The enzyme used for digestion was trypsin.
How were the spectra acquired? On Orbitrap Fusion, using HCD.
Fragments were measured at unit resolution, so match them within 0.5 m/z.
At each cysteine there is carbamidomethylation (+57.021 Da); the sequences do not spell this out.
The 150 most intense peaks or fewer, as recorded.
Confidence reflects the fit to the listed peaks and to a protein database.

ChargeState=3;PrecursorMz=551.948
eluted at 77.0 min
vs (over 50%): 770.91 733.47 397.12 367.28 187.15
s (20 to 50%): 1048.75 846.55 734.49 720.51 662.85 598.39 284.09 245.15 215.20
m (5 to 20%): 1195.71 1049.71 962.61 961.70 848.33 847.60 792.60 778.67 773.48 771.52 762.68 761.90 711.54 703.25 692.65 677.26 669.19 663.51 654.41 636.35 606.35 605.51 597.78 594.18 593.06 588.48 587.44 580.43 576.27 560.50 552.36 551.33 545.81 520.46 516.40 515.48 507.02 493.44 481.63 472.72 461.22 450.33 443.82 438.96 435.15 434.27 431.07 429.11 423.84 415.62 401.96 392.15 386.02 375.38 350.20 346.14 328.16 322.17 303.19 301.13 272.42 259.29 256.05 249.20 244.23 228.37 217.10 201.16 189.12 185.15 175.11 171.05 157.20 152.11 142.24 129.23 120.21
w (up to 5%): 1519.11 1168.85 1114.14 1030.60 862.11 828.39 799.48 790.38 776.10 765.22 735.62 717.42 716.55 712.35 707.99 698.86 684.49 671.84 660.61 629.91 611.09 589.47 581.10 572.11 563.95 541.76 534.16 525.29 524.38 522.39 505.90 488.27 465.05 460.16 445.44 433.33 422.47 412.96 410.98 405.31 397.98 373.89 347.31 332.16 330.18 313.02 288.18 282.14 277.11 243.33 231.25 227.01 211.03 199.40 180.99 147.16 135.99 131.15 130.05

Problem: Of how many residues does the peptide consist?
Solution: The peptide is 13 residues long.

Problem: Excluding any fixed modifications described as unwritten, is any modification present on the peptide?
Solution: Negative.

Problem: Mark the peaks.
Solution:
  120.21 immonium F
  147.16 y1
  152.11 y2²⁺
  187.15 a2
  215.20 b2
  303.19 y2
  330.18 b3
  350.20 y8³⁺
  367.28 y5²⁺
  423.84 y6²⁺
  433.33 y3-NH3
  450.33 y3
  461.22 b8²⁺
  598.39 y9²⁺
  636.35 y4
  662.85 y10²⁺
  711.54 y11-H2O²⁺
  720.51 y11²⁺
  733.47 y5
  734.49 y5 isotope
  761.90 y12-H2O²⁺
  770.91 y12²⁺
  790.38 b7-H2O
  846.55 y6
  847.60 y6 isotope
  961.70 y7
  962.61 y7 isotope
  1048.75 y8
  1049.71 y8 isotope
  1195.71 y9

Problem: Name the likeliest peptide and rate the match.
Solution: ITDEFSDLPWFRK
Chance of being right: 99%

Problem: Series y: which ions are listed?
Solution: y1, y2, y3, y4, y5, y6, y7, y8, y9, y10, y11 and y12.

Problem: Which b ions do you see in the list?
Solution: b2, b3 and b8.